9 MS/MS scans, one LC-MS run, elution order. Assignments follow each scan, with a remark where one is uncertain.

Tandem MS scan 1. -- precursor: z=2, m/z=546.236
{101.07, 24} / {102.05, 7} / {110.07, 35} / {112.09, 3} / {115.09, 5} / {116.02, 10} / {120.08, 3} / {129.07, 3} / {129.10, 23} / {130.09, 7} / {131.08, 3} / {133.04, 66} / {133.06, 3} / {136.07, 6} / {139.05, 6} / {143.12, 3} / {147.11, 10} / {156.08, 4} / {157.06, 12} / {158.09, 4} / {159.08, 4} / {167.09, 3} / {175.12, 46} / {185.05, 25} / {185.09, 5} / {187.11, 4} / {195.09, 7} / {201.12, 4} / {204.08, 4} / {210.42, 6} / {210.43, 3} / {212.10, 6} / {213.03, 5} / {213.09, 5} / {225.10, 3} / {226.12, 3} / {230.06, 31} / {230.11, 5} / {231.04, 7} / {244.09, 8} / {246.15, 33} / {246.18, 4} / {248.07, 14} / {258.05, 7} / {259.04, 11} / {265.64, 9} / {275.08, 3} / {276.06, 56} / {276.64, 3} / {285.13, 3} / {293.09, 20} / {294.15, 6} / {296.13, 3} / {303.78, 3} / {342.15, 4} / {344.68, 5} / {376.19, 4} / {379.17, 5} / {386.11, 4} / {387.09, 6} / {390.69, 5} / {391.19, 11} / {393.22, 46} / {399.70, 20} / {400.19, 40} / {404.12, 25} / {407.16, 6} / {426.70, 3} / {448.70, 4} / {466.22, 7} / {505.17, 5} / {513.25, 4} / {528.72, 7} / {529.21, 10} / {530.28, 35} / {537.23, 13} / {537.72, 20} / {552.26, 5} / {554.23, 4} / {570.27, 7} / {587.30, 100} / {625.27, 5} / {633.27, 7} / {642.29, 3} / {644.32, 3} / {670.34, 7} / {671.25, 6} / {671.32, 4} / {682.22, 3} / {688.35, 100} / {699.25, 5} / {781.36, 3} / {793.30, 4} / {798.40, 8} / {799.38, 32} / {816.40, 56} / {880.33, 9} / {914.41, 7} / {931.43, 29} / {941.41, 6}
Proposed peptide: C[Carbamidomethyl]QQ[Deamidated]SGHFAR
Conf.: 50%
Runners-up: C[Carbamidomethyl]Q[Deamidated]QSGHFAR (confidence 45%)
The peaks do not settle the modification site.
Matched peaks for the leading candidate: 175.12 [y1], 246.15 [y2], 393.22 [y3], 530.28 [y4], 265.64 [y4²⁺], 587.30 [y5], 294.15 [y5²⁺], 931.43 [y8], 466.22 [y8²⁺], 505.17 [b4], 699.25 [b6], 158.09 [y1-NH3], 376.19 [y3-NH3], 513.25 [y4-NH3], 570.27 [y5-NH3], 914.41 [y8-NH3], 682.22 [b6-NH3], 133.04 [a1], 671.25 [a6], 537.23 [precursor-H2O²⁺], 537.72 [precursor-NH3²⁺], 342.15 [int. GHF], 101.07 [Q immonium], 110.07 [H immonium], 112.09 [R-NH3 immonium], 120.08 [F immonium]

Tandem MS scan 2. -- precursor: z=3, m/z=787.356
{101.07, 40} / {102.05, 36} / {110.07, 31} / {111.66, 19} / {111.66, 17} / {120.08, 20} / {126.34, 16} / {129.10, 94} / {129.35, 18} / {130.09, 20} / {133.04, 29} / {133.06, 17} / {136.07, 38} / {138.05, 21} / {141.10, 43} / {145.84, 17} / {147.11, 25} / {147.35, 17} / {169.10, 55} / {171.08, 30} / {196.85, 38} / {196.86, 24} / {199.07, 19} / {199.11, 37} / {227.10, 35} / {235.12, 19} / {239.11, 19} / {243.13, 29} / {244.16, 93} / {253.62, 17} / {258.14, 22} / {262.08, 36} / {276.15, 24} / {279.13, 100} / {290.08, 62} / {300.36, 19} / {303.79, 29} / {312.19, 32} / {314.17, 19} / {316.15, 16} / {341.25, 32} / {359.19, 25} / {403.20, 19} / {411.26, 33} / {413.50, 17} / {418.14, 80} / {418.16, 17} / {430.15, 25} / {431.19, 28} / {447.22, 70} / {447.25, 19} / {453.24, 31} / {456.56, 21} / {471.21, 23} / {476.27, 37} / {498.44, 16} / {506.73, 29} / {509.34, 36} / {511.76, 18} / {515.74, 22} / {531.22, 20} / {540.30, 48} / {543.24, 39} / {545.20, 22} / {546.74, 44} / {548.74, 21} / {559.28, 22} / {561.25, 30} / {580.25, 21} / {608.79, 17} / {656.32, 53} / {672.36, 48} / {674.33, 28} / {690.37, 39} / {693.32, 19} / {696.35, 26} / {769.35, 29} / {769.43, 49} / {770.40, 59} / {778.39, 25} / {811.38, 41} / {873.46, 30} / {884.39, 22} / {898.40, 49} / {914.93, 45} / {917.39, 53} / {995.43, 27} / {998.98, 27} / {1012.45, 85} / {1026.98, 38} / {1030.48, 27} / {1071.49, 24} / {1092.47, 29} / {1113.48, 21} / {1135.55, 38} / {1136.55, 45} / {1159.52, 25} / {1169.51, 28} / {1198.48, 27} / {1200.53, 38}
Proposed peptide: C[Carbamidomethyl]EQIKEELESTNSDYEKEK picked at isotope +1
Conf.: 99%
Runners-up: none found
Matched peaks: 147.11 [y1], 276.15 [y2], 696.35 [y5], 811.38 [y6], 898.40 [y7], 1012.45 [y8], 506.73 [y8²⁺], 1113.48 [y9], 1200.53 [y10], 914.93 [y15²⁺], 290.08 [b2], 418.14 [b3], 531.22 [b4], 917.39 [b7], 1030.48 [b8], 515.74 [b8²⁺], 1159.52 [b9], 129.10 [y1-H2O], 130.09 [y1-NH3], 258.14 [y2-H2O], 995.43 [y8-NH3], 548.74 [y9-NH3²⁺], 1026.98 [y17-NH3²⁺], 133.04 [a1], 262.08 [a2], 101.07 [Q immonium], 102.05 [E immonium], 136.07 [Y immonium]

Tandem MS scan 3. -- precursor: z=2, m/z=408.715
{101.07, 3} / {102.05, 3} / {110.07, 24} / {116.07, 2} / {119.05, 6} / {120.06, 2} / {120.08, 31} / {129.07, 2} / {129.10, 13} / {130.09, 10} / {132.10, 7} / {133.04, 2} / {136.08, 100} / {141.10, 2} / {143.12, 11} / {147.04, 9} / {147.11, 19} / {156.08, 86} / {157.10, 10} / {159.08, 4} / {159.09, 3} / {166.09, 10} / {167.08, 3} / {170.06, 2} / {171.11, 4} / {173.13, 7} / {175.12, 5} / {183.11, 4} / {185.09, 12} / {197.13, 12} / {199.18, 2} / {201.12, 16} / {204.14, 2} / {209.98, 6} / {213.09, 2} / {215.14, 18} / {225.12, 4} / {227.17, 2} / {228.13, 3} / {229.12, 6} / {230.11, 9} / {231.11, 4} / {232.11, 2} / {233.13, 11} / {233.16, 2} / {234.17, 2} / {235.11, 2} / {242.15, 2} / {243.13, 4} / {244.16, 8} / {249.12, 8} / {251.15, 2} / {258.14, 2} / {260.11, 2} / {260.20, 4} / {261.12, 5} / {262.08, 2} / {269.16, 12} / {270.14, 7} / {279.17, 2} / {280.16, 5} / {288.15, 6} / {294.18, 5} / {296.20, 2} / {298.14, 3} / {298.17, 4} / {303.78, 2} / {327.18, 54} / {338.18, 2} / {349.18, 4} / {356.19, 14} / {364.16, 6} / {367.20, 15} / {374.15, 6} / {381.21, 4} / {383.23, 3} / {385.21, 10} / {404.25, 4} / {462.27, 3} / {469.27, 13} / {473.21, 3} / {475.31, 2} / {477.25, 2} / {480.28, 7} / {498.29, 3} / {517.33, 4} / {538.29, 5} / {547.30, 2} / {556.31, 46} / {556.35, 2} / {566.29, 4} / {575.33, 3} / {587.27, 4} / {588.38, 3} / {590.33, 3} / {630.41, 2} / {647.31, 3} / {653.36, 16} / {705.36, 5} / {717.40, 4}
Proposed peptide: YPSLSIH
Conf.: 99%
Runners-up: none found
Matched peaks: 156.08 [y1], 269.16 [y2], 356.19 [y3], 469.27 [y4], 556.31 [y5], 653.36 [y6], 327.18 [y6²⁺], 261.12 [b2], 251.15 [y2-H2O], 338.18 [y3-H2O], 538.29 [y5-H2O], 233.13 [a2], 157.10 [int. PS-CO], 167.08 [int. PS-H2O], 173.13 [int. SL-CO], 183.11 [int. SL-H2O], 185.09 [int. PS], 201.12 [int. SL], 270.14 [int. SLS-H2O], 280.16 [int. PSL-H2O], 288.15 [int. SLS], 298.17 [int. PSL], 385.21 [int. PSLS], 498.29 [int. PSLSI], 110.07 [H immonium], 136.08 [Y immonium]

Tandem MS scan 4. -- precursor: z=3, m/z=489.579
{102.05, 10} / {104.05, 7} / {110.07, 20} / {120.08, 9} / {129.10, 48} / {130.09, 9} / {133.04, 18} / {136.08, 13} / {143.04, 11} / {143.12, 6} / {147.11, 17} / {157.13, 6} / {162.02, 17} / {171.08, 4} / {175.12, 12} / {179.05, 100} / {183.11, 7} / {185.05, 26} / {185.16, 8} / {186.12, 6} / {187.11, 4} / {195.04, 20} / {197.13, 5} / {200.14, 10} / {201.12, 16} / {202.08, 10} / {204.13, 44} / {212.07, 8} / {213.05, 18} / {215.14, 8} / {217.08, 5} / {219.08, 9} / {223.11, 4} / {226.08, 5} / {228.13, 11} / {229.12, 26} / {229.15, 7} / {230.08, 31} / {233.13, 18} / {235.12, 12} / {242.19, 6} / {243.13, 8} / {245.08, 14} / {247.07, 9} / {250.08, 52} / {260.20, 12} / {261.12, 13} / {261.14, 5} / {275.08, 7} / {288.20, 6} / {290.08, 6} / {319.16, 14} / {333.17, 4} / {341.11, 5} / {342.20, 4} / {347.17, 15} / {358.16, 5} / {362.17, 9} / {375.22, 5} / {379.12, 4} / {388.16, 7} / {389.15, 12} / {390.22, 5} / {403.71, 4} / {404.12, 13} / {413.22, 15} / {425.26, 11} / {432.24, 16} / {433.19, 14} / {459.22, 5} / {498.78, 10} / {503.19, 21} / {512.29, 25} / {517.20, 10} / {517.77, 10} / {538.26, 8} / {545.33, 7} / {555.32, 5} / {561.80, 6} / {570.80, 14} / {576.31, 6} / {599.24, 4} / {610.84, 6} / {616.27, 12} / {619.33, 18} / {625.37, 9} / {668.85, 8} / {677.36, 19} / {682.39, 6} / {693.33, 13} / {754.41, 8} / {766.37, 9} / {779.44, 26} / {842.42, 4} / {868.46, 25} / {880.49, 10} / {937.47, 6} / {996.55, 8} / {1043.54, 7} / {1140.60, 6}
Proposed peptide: DNPPYTPHIIDGK
Conf.: 99%
Runners-up: none found
Matched peaks: 147.11 [y1], 204.13 [y2], 319.16 [y3], 432.24 [y4], 545.33 [y5], 682.39 [y6], 779.44 [y7], 390.22 [y7²⁺], 880.49 [y8], 1043.54 [y9], 1140.60 [y10], 570.80 [y10²⁺], 619.33 [y11²⁺], 413.22 [y11³⁺], 230.08 [b2], 129.10 [y1-H2O], 130.09 [y1-NH3], 186.12 [y2-H2O], 187.11 [y2-NH3], 561.80 [y10-H2O²⁺], 212.07 [b2-H2O], 213.05 [b2-NH3], 202.08 [a2], 342.20 [int. IID], 362.17 [int. PYT], 459.22 [int. PPYT], 576.31 [int. PHIID], 693.33 [int. PPYTPH], 110.07 [H immonium], 136.08 [Y immonium]

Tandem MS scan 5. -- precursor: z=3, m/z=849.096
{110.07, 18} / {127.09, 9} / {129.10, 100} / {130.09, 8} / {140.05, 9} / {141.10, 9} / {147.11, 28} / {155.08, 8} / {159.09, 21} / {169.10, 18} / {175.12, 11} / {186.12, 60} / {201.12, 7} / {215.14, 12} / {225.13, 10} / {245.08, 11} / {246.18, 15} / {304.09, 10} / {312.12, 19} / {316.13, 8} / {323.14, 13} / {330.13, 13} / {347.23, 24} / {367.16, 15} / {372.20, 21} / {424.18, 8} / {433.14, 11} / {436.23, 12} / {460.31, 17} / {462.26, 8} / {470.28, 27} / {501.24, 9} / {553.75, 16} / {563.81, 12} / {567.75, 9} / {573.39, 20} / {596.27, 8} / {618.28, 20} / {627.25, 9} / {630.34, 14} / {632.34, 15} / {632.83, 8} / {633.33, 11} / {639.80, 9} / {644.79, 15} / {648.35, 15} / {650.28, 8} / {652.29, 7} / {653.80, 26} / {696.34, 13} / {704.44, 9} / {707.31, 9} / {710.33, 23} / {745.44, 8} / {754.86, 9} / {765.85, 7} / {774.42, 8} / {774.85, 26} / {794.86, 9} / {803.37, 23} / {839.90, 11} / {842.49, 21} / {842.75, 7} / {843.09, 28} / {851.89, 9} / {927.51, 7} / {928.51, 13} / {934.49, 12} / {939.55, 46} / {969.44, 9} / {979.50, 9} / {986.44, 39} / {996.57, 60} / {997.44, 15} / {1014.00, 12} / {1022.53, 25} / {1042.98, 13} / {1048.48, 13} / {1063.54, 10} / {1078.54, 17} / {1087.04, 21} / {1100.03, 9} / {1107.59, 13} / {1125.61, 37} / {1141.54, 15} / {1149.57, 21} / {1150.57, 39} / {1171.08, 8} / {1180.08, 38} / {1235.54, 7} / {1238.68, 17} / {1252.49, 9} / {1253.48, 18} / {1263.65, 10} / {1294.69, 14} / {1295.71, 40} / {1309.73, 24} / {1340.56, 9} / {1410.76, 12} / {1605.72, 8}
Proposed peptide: GKWESNTGHHTALEGPPGDILTVK picked at isotope +1
Conf.: 99%
Runners-up: none found
Matched peaks: 147.11 [y1], 246.18 [y2], 347.23 [y3], 460.31 [y4], 573.39 [y5], 745.44 [y7], 842.49 [y8], 939.55 [y9], 470.28 [y9²⁺], 996.57 [y10], 1125.61 [y11], 1238.68 [y12], 1309.73 [y13], 1410.76 [y14], 774.42 [y15²⁺], 1022.53 [y20²⁺], 1087.04 [y21²⁺], 1180.08 [y22²⁺], 186.12 [b2], 372.20 [b3], 501.24 [b4], 803.37 [b7], 997.44 [b9], 567.75 [b10²⁺], 1235.54 [b11], 618.28 [b11²⁺], 653.80 [b12²⁺], 710.33 [b13²⁺], 774.85 [b14²⁺], 1605.72 [b15], 851.89 [b16²⁺], 986.44 [b19²⁺], 1042.98 [b20²⁺], 129.10 [y1-H2O], 130.09 [y1-NH3], 1107.59 [y11-H2O], 1014.00 [y20-NH3²⁺], 1078.54 [y21-NH3²⁺], 1171.08 [y22-H2O²⁺], 169.10 [b2-NH3], 644.79 [b12-H2O²⁺], 765.85 [b14-H2O²⁺], 794.86 [b15-NH3²⁺], 1141.54 [b22-NH3²⁺], 842.75 [precursor-H2O³⁺], 843.09 [precursor-NH3³⁺], 127.09 [int. GP-CO], 155.08 [int. GP], 201.12 [int. TV], 215.14 [int. LT], 316.13 [int. WE], 367.16 [int. PPGD], 110.07 [H immonium], 159.09 [W immonium]

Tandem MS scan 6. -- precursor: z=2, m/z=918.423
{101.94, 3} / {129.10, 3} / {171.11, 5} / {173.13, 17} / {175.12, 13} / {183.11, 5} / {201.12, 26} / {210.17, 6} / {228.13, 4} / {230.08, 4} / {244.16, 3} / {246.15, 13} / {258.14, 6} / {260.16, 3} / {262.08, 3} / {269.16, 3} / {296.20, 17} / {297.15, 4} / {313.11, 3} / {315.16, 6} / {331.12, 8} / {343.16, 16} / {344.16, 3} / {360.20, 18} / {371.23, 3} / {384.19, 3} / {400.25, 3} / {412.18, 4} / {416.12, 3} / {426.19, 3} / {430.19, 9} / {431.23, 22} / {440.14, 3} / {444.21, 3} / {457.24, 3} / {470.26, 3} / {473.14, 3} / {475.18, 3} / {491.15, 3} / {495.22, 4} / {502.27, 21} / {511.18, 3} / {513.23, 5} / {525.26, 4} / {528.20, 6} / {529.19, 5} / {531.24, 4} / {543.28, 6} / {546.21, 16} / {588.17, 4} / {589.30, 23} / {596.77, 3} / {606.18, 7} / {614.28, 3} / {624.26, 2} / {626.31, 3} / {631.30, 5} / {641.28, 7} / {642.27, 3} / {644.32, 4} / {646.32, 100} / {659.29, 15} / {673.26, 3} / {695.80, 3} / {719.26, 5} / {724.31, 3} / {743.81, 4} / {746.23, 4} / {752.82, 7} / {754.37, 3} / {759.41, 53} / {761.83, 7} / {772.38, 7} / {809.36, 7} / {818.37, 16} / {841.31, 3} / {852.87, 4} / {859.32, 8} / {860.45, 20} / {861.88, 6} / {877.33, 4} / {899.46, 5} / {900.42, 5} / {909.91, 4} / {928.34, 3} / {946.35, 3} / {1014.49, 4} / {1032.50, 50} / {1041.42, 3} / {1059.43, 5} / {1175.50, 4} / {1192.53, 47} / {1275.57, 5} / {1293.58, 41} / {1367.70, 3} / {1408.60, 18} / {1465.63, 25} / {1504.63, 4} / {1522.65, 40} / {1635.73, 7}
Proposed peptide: ISLGGDTC[Carbamidomethyl]DGTLGSAANAR
Conf.: 99%
Runners-up: none found
Matched peaks: 175.12 [y1], 246.15 [y2], 360.20 [y3], 431.23 [y4], 502.27 [y5], 589.30 [y6], 646.32 [y7], 759.41 [y8], 860.45 [y9], 1032.50 [y11], 1192.53 [y12], 596.77 [y12²⁺], 1293.58 [y13], 1408.60 [y14], 1465.63 [y15], 1522.65 [y16], 761.83 [y16²⁺], 1635.73 [y17], 818.37 [y17²⁺], 861.88 [y18²⁺], 201.12 [b2], 371.23 [b4], 543.28 [b6], 644.32 [b7], 899.46 [y10-H2O], 1014.49 [y11-H2O], 1175.50 [y12-NH3], 1275.57 [y13-H2O], 695.80 [y14-H2O²⁺], 724.31 [y15-H2O²⁺], 1504.63 [y16-H2O], 752.82 [y16-H2O²⁺], 809.36 [y17-H2O²⁺], 852.87 [y18-H2O²⁺], 183.11 [b2-H2O], 296.20 [b3-H2O], 525.26 [b6-H2O], 626.31 [b7-H2O], 1059.43 [b11-H2O], 173.13 [a2], 909.91 [precursor-NH3²⁺], 171.11 [int. LG], 228.13 [int. LGG], 230.08 [int. GGD], 258.14 [int. SLG], 262.08 [int. TC[Carbamidomethyl]], 315.16 [int. SLGG], 331.12 [int. GGDT], 343.16 [int. LGGD], 344.16 [int. SAAN]

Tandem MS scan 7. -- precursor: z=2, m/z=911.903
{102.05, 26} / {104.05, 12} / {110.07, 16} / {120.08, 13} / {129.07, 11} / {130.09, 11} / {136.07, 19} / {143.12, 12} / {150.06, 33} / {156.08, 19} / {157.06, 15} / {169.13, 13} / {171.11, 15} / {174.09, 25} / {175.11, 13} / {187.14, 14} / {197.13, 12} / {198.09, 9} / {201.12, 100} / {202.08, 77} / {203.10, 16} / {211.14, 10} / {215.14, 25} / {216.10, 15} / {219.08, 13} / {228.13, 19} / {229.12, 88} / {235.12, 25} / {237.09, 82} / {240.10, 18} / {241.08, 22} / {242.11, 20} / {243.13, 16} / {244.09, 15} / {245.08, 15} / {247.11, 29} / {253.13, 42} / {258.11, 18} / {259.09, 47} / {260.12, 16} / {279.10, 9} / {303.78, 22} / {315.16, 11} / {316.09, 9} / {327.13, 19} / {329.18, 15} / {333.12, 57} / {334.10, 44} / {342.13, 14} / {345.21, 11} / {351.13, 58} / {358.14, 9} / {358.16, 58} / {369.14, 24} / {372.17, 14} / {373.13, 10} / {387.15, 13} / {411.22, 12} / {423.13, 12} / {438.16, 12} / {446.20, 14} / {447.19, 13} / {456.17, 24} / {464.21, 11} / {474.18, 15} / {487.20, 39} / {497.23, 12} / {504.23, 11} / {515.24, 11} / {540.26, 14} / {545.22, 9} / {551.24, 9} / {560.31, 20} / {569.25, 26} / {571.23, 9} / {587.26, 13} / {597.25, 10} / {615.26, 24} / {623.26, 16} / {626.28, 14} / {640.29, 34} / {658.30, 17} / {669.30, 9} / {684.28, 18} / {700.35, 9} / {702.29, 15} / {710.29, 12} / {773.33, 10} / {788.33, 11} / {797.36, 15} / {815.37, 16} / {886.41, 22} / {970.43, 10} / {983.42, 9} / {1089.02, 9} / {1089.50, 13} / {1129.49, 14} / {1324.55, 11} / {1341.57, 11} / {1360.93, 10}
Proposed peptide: DLEEQSLANEETINSM
Conf.: 99%
Runners-up: none found
Matched peaks: 150.06 [y1], 237.09 [y2], 351.13 [y3], 464.21 [y4], 229.12 [b2], 358.16 [b3], 487.20 [b4], 615.26 [b5], 702.29 [b6], 815.37 [b7], 886.41 [b8], 1129.49 [b10], 219.08 [y2-H2O], 333.12 [y3-H2O], 334.10 [y3-NH3], 446.20 [y4-H2O], 447.19 [y4-NH3], 597.25 [b5-H2O], 684.28 [b6-H2O], 797.36 [b7-H2O], 983.42 [b9-NH3], 1341.57 [b12-H2O], 201.12 [a2], 587.26 [a5], 315.16 [int. INS], 329.18 [int. QSL], 369.14 [int. EEQ-H2O], 372.17 [int. LEE], 373.13 [int. NEE], 387.15 [int. EEQ], 474.18 [int. EEQS], 102.05 [E immonium], 104.05 [M immonium]

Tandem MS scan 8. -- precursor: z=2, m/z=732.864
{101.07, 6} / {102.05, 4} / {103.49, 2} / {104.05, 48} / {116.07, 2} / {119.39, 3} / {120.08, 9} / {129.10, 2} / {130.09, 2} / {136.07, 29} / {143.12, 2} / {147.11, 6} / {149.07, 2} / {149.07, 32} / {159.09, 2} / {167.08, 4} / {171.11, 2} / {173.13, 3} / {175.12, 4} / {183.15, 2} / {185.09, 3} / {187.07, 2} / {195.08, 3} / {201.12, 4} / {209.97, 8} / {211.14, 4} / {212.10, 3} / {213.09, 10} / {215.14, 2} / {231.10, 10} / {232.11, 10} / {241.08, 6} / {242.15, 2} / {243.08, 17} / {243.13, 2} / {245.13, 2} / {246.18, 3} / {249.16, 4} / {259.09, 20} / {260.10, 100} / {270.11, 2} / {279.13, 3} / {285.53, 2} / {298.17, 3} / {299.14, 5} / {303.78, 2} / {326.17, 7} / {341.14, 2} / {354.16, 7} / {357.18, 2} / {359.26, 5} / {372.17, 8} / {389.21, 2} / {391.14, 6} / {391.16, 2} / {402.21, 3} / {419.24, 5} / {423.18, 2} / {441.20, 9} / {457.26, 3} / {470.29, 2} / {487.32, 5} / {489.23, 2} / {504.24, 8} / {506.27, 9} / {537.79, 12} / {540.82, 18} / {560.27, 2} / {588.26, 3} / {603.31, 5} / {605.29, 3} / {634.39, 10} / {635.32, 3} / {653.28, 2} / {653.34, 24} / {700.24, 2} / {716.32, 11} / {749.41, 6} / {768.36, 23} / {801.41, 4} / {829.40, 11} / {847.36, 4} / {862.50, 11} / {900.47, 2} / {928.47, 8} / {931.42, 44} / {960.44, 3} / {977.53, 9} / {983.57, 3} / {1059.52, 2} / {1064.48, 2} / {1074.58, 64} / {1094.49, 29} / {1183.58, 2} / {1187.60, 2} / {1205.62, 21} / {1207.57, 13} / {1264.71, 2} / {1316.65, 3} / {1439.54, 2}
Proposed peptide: MQMPDIDFQLVK
Conf.: 99%
Runners-up: none found
Matched peaks: 147.11 [y1], 246.18 [y2], 359.26 [y3], 487.32 [y4], 634.39 [y5], 749.41 [y6], 862.50 [y7], 977.53 [y8], 1074.58 [y9], 537.79 [y9²⁺], 1205.62 [y10], 603.31 [y10²⁺], 260.10 [b2], 391.14 [b3], 129.10 [y1-H2O], 130.09 [y1-NH3], 470.29 [y4-NH3], 1187.60 [y10-H2O], 1316.65 [y11-NH3], 243.08 [b2-NH3], 232.11 [a2], 185.09 [int. PD-CO], 213.09 [int. PD], 242.15 [int. QL], 326.17 [int. PDI], 389.21 [int. FQL], 391.16 [int. DFQ], 441.20 [int. PDID], 504.24 [int. IDFQ], 588.26 [int. PDIDF], 716.32 [int. PDIDFQ], 101.07 [Q immonium], 104.05 [M immonium], 120.08 [F immonium]

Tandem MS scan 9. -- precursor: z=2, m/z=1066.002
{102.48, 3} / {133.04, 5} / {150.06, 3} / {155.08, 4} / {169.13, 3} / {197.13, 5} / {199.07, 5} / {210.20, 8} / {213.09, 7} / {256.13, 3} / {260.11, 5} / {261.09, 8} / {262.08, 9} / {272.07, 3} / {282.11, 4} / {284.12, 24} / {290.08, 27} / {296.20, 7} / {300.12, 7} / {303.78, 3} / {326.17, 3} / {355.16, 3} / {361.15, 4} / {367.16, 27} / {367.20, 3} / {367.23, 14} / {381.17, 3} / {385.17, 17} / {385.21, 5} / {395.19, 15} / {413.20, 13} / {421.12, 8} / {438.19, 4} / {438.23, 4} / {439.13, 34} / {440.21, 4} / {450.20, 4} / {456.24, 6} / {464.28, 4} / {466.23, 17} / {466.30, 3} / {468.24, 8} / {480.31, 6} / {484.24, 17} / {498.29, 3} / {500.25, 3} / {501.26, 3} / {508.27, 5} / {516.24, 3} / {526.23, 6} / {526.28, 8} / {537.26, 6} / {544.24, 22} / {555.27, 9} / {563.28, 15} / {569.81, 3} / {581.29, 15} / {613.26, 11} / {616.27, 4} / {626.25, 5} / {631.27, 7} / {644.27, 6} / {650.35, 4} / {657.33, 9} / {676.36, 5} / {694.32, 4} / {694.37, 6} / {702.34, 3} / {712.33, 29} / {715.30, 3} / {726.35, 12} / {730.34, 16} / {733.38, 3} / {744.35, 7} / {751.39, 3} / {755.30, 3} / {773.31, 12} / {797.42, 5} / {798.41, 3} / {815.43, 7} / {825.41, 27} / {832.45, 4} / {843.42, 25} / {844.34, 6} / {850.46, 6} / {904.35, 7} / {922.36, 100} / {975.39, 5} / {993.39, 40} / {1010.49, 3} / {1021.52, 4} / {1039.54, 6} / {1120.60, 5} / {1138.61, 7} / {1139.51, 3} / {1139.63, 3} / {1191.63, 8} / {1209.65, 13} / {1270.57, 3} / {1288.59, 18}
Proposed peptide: IPDSLMSVPVVAPGETVC[Carbamidomethyl]EM
Conf.: 99%
Runners-up: none found
Matched peaks: 150.06 [y1], 439.13 [y3], 922.36 [y8], 993.39 [y9], 1288.59 [y12], 326.17 [b3], 413.20 [b4], 526.28 [b5], 657.33 [b6], 744.35 [b7], 843.42 [b8], 1039.54 [b10], 1138.61 [b11], 1209.65 [b12], 261.09 [y2-H2O], 421.12 [y3-H2O], 904.35 [y8-H2O], 975.39 [y9-H2O], 1270.57 [y12-H2O], 395.19 [b4-H2O], 508.27 [b5-H2O], 726.35 [b7-H2O], 825.41 [b8-H2O], 1021.52 [b10-H2O], 1120.60 [b11-H2O], 1191.63 [b12-H2O], 385.21 [a4], 498.29 [a5], 815.43 [a8], 155.08 [int. PG], 169.13 [int. VP-CO], 197.13 [int. VP], 213.09 [int. PD], 260.11 [int. VC[Carbamidomethyl]], 262.08 [int. C[Carbamidomethyl]E-CO], 272.07 [int. C[Carbamidomethyl]E-H2O], 282.11 [int. PDS-H2O], 284.12 [int. PGE], 290.08 [int. C[Carbamidomethyl]E], 296.20 [int. VPV], 300.12 [int. PDS], 355.16 [int. APGE], 361.15 [int. TVC[Carbamidomethyl]], 367.23 [int. PVVA], 385.17 [int. PGET], 464.28 [int. PVVAP], 484.24 [int. PGETV], 544.24 [int. PDSLM], 631.27 [int. PDSLMS], 644.27 [int. PGETVC[Carbamidomethyl]], 133.04 [C(cam) immonium]

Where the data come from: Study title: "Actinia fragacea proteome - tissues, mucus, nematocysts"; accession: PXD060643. Organism(s): Actinia fragacea. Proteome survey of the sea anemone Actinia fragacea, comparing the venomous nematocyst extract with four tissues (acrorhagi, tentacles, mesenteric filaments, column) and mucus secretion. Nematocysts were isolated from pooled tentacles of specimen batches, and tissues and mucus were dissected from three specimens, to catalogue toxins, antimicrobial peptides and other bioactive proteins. Experimental condition: extract: SDT buffer protein extract, trypsin digest. Proteins were proteolysed with trypsin. Peptides were fragmented with HCD and the spectra were recorded on Q Exactive HF.